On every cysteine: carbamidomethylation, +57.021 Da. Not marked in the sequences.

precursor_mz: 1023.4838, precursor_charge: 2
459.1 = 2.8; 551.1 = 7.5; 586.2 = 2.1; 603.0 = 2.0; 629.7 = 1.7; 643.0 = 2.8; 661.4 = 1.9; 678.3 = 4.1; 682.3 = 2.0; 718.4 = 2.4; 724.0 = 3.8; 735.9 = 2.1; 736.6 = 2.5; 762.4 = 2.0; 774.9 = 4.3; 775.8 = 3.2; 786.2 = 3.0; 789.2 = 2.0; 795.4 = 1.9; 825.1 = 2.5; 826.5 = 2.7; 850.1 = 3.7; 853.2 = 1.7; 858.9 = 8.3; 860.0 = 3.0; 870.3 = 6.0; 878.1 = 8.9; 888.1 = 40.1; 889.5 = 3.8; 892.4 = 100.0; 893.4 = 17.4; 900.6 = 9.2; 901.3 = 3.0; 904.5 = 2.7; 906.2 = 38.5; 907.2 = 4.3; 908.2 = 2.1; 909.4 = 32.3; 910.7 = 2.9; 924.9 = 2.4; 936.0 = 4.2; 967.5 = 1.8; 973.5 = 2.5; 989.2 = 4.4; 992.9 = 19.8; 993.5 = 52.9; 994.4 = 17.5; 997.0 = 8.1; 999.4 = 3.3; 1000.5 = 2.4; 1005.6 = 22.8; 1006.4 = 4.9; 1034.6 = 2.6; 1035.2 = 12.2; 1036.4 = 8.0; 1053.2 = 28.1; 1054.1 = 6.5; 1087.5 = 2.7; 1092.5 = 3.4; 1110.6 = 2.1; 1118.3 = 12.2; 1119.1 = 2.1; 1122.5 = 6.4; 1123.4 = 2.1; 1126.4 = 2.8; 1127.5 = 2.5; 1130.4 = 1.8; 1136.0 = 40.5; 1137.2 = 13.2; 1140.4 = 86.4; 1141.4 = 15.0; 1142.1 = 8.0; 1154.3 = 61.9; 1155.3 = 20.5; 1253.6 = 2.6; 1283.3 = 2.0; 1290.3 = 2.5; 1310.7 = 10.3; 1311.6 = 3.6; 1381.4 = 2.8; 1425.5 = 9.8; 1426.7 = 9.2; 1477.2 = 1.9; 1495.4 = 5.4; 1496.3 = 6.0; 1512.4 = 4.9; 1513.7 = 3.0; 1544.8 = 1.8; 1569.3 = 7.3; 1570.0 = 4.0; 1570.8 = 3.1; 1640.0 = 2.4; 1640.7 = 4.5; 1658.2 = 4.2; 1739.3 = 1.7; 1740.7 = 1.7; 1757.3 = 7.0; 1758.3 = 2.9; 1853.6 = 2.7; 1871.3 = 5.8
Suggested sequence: EVTFGSDGIFTPEDYVNR
Probability correct: 99%
Mods: none | Explained intensity: 60% | Backbone bonds with an ion: 9 of 17 | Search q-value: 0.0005 | Source protein: Methionine--tRNA ligase (metG, A0A2T5IPC9) | Position in protein: 340-357 | Organism: Trichococcus patagoniensis | Residues whose order the peaks leave open: E1-V2, F4-S6, P12-D14, Y15-R18
Peak labels: b(4)-H2O (459.1), y(4) (551.1), y(15) 2+ (858.9), y(7) (892.4), y(7) isotope (893.4), y(16)-H2O 2+ (900.6), b(9) (906.2), b(9) isotope (907.2), y(16) 2+ (909.4), y(8) (993.5), y(8) isotope (994.4), b(10)-H2O (1035.2), b(10)-H2O isotope (1036.4), b(10) (1053.2), b(10) isotope (1054.1), y(9)-H2O (1122.5), a(11) (1126.4), y(9) (1140.4), y(9) isotope (1141.4), b(11) (1154.3), b(11) isotope (1155.3), y(10) (1253.6), y(11) (1310.7), y(11) isotope (1311.6), y(12) (1425.5), b(15)-H2O (1640.7), b(17)-H2O (1853.6)

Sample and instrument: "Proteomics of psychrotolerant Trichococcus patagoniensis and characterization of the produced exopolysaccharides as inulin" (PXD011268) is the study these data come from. This sample is of Trichococcus patagoniensis origin. Sample conditions: strain: DSM 18806T; material: cells; treatment: growth at 30 °C; extract: French press lysate, in-gel tryptic digest; fraction: gel slice a. Proteolysis: trypsin. MS instrument: LTQ Orbitrap | fragmentation: CID. The fragment scans are low resolution (about ±0.5 m/z).